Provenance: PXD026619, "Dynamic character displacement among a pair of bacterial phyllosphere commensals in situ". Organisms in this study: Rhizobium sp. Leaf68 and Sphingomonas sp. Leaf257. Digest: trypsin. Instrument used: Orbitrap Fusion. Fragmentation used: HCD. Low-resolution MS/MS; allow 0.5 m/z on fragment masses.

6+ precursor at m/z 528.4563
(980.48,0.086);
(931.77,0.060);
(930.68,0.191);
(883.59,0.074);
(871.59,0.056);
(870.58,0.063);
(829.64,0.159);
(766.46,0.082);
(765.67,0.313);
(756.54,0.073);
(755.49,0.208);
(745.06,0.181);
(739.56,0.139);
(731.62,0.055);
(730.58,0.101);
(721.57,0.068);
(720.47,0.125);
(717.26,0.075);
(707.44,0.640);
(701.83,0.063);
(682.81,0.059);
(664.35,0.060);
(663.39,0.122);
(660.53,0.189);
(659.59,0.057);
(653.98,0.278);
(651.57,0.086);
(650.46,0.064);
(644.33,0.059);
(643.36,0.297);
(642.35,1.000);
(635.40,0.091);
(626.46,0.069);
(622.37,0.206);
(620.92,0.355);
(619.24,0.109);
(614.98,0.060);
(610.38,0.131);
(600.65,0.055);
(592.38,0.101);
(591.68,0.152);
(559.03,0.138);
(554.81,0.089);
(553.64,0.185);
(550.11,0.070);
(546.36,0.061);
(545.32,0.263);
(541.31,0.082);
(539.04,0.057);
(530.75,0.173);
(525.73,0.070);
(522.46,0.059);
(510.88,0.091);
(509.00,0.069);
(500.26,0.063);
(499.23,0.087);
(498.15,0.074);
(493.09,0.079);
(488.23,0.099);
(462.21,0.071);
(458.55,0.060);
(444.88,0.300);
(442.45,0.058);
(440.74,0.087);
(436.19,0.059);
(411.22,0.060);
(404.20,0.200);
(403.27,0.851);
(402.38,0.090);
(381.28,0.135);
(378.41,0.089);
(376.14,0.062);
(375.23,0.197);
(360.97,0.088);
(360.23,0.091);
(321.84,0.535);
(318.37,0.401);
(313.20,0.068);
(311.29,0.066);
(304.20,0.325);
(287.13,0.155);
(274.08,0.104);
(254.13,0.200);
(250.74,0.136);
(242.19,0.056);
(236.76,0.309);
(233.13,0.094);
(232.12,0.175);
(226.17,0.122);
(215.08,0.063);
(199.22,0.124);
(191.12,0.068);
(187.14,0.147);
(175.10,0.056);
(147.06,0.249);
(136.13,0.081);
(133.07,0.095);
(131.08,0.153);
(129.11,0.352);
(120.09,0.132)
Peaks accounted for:
- 175.10: y1 +R
- 360.23: y3 +AN
- 488.23: y4 +Q
- 545.32: y5 +G
- 642.35: y6 +P
- 321.84: y6^2
- 755.49: y7 +L
- 378.41: y7^2
- 883.59: y8 +K
- 660.53: y12^2
- 765.67: y14^2 +PL
- 829.64: y15^2 +K
- 930.68: y17^2 +SD
- 620.92: y17^3
- 707.44: y19^3 +C(cam)V
- 304.20: b2 +FR
- 403.27: b3 +V
- 250.74: b4^2 +P
- 663.39: b5 +Y
- 720.47: b6 +G
- 360.97: b6^2
- 411.22: b7^2 +T
- 287.13: b2-17
- 375.23: a3
- 635.40: a5
- 653.98: b11^2 or y18^3
- 120.09: imm. F
- 136.13: imm. Y
- 404.20: b3 13C
- 546.36: y5 13C
- 643.36: y6 13C
- 664.35: b5 13C
- 721.57: b6 13C
- 756.54: y7 13C
Ranked matches:
* FRVPYGTLLC(cam)VSDKPLHGELKLPGQANR (confident)
Modifications: carbamidomethylation on C10
Calculated monoisotopic mass: 3164.6917 Da
Precursor error: +0.8 ppm
Backbone bonds with an ion: 18 of 27
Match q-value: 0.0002
Protein match: AMP nucleosidase (amn, A0A147HY42)
Location: 410-437
Measured neutral mass: 3164.694 Da
Stretches of unproven order: F1-R2, C10-V11, S12-D13, P15-L16, H17-L20, A26-N27